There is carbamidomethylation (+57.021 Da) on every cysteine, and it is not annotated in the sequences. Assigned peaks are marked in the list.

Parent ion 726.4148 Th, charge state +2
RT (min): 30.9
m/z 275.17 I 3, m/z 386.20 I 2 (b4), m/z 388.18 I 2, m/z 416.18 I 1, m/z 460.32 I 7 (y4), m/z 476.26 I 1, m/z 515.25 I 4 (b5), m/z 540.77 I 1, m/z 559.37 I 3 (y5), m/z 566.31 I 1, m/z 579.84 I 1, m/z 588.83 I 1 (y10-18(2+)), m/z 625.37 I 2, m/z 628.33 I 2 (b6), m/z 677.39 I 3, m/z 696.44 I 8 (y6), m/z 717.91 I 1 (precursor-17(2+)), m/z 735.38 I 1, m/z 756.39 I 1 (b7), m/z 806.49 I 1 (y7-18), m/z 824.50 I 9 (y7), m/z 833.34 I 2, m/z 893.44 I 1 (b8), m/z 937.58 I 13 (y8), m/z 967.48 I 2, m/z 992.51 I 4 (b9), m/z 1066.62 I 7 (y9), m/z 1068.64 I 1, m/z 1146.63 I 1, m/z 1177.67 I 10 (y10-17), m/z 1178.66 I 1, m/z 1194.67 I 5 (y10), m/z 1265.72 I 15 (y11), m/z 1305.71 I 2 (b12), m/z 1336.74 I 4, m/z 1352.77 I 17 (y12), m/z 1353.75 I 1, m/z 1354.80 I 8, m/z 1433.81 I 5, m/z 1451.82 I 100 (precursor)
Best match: VSAQEIQHVSILK - confident, 99%
Molecular formula: C64H110N18O20; Calculated monoisotopic mass: 1450.8144 Da; Share of listed intensity explained: 83%; Backbone bonds with an ion: 10 of 12; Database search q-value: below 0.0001; Observed mass: 1450.815 Da

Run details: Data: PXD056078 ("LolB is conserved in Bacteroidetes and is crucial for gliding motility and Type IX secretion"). Species of origin: Flavobacterium johnsoniae. Digestion was done with trypsin. MS instrument: timsTOF Pro.